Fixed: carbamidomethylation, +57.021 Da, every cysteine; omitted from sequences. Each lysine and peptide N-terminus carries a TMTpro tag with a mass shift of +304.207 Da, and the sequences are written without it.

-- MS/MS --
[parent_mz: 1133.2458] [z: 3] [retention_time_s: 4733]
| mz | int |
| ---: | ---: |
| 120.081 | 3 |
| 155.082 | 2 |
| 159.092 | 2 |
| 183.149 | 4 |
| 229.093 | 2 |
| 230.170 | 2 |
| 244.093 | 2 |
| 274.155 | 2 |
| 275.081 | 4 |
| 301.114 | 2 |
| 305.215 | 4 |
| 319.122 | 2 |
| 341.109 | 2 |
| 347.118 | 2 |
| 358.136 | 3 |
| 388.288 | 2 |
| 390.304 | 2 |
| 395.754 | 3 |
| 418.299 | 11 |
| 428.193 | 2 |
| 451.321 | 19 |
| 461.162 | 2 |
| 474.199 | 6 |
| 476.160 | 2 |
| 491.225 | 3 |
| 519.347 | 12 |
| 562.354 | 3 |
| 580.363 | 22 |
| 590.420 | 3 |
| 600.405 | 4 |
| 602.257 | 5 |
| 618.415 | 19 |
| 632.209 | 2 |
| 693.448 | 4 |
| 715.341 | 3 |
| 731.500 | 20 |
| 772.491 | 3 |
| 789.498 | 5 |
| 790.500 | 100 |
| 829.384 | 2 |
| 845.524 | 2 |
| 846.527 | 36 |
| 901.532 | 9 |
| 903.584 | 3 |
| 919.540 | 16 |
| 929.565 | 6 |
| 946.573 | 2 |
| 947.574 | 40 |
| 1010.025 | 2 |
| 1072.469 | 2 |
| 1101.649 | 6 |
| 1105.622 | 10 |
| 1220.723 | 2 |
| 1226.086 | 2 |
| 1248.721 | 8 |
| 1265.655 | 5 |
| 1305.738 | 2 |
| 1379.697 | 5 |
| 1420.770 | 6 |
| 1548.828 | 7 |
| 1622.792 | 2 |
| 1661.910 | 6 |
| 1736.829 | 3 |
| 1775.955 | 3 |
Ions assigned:
mz,ion
790.500,y(4)
947.574,b(6)
846.527,b(5)
580.363,y(2)
731.500,b(4)
618.415,b(3)
451.321,y(1)
919.540,y(5)
519.347,b(2)
418.299,b(1)
1105.622,y(6)
901.532,y(5)-H2O
1248.721,b(9)
1548.828,b(12)
929.565,b(6)-H2O
1101.649,b(8)
474.199,PGFGD internal
1420.770,b(11)
1661.910,b(13)
1379.697,y(8)
1265.655,y(7)
602.257,PGFGDQ internal
305.215,cleaved tag
693.448,y(3)
600.405,b(3)-H2O
275.081,NC internal
772.491,y(4)-H2O
1736.829,y(11)
590.420,a(3)
120.081,imm(F)
562.354,y(2)-H2O
395.754,y(4)(2+)
1775.955,b(14)
358.136,NNE internal
159.092,imm(W)
390.304,a(1)
1220.723,a(9)
244.093,DQ internal
1305.738,b(10)
476.160,CWE internal
319.122,CW-CO internal
347.118,CW internal
229.093,NN internal
1622.792,y(10)
155.082,PG internal
301.114,GDQ internal
461.162,NCW internal
1226.086,y(18)(2+)
Ranked matches:
* LTVIDTPGFGDQINNENCWEPIEK, secure, 99%
Mods: only the fixed ones
Chemical formula: C138[13C]14H235N33[15N]4O48S
Calculated monoisotopic mass: 3396.7157 Da
Intensity explained: 92%
Protein: Neuronal-specific septin-3 (Septin3, Q9Z1S5)
Taxon: Mus musculus

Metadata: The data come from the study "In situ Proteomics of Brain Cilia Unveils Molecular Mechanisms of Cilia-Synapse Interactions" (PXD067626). This sample is of Mus musculus origin. Conditions of this sample: extract: streptavidin-enriched biotinylated proteins; fraction: fraction 6. Proteolysis: trypsin. For these spectra the fragmentation method was HCD.